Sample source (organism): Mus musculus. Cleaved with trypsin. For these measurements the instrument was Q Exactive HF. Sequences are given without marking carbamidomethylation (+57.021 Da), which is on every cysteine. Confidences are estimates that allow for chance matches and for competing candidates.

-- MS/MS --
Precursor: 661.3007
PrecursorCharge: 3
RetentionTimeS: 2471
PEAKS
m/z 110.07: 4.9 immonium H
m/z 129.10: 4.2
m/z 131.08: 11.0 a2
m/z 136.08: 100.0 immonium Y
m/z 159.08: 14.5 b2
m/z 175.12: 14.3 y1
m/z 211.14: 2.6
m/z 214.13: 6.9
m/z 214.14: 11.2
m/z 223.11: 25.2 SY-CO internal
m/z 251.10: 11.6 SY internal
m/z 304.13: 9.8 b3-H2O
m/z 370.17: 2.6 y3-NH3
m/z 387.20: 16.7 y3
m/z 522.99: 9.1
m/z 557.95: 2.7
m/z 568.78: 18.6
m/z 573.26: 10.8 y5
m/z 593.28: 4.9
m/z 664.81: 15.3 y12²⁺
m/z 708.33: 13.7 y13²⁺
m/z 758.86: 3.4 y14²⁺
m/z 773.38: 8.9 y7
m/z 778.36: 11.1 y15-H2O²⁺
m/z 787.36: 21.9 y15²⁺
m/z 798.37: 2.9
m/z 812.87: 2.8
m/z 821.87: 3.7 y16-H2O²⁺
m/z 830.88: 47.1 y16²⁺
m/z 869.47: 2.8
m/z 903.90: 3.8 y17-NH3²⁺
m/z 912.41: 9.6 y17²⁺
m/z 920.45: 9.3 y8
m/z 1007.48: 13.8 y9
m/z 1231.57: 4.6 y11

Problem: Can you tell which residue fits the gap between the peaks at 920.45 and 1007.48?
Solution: Taking the difference yields 87.03, in agreement with serine (S), residue mass 87.03.

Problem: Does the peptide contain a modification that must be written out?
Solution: No, nothing to report.

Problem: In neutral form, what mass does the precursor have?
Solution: It is 1980.880 Da, since (m/z − 1.00728) × 3 gives that value.

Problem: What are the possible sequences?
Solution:
1. ASYSGTSPSHSFISGEPDR (0.99)

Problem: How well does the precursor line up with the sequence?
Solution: Calculated m/z: 661.3011; error: -0.5 ppm.

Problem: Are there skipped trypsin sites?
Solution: Zero.

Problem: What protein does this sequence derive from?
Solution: Pleckstrin homology-like domain family B member 2 (Phldb2, Q8K1N2), residues 353 to 371.

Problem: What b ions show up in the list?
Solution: b2.